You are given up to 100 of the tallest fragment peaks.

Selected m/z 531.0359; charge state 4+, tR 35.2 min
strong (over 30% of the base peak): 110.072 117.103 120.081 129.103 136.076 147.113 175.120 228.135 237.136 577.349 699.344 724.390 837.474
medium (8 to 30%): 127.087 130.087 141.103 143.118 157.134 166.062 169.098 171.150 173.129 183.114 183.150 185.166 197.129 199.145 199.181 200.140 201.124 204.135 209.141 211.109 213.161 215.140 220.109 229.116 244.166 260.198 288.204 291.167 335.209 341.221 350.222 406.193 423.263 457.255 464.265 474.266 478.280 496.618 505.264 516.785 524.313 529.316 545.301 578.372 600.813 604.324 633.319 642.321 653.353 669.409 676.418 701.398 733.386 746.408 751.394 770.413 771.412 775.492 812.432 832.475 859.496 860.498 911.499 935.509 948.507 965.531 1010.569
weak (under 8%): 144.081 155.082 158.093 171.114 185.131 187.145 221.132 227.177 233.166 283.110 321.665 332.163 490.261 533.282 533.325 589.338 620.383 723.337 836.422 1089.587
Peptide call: unidentified
Measured neutral mass: 2120.114 Da

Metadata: enzyme=trypsin. Which fragmentation method? HCD.